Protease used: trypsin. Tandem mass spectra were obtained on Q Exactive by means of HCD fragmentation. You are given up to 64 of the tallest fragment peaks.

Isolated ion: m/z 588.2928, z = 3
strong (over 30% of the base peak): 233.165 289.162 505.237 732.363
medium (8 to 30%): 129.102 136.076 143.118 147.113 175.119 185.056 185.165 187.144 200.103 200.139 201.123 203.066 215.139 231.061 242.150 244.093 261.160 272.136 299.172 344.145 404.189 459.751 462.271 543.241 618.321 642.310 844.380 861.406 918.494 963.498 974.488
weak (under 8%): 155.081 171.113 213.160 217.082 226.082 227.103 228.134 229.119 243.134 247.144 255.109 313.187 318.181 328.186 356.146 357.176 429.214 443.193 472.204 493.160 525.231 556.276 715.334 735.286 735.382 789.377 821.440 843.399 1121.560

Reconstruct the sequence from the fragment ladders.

The precursor ion (m/z 588.2928, charge 3+) has a neutral mass of 1761.857 Da.

y series, read from the C-terminus, starting from water plus a proton (19.018):
y1 175.119: +156.101 = R
y2 289.162: +114.043 = N
y3 404.189: +115.027 = D
y4 505.237: +101.048 = T
y5 618.321: +113.084 = L/I
y6 732.363: +114.042 = N
y7 861.406: +129.043 = E
y8 974.488: +113.082 = L/I
y9 1121.560: +147.072 = F
From the final y ion to the whole peptide (MH+): 641.30 = an unassigned stretch

From the N-terminus, the b series, with one proton (1.007) as its origin:
b2 231.061: +230.054 = maybe D + D
b3 344.145: +113.084 = L/I
b4 472.204: +128.059 = Q
b5 543.241: +71.037 = A
b6 642.310: +99.069 = V
b7 789.377: +147.067 = F

Together the steps give {230.054}LQAVFLENLTDNR, with each open stretch written as its mass. Each L may be isoleucine.

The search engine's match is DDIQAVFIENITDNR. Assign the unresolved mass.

DD accounts for the 230.054 gap (calc. 230.054).
The whole peptide comes to 1761.853 Da, against 1761.857 measured.

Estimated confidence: high, 99%
Ions assigned: 289.162 [y2] | 505.237 [y4] | 732.363 [y6] | 233.165 [int(FI-28)] | 861.406 [y7] | 543.241 [b5] | 175.119 [y1] | 618.321 [y5] | 231.061 [b2] | 272.136 [y2-17] | 642.310 [b6] | 404.189 [y3] | 200.103 [int(QA)] | 844.380 [y7-17] | 242.150 [int(IQ)] | 344.145 [b3] | 215.139 [int(IT)] | 261.160 [int(FI)] | 299.172 [int(QAV)] | 187.144 [int(IT-28)] | 200.139 [int(NI-28)] | 201.123 [int(DI-28)] | 974.488 [y8] | 244.093 [int(EN)] | 203.066 [a2] | 143.118 [int(AV-28)] | 243.134 [int(IE)] | 171.113 [int(AV)] | 715.334 [y6-17] | 1121.560 [y9] | 357.176 [int(DIQ)] | 472.204 [b4] | 229.119 [int(DI)] | 247.144 [int(VF)] | 318.181 [int(AVF)] | 226.082 [int(EN-18)] | 313.187 [int(IQA)] | 789.377 [b7] | 843.399 [y7-18] | 228.134 [int(NI)] | 525.231 [b5-18]
Likely also present: TDM[Oxidation]EIELPEEIFGVK [z=3] - 147.113 [y1] | 217.082 [b2] | 493.160 [b4] | 735.286 [b6] | 821.440 [y7] | 918.494 [y8]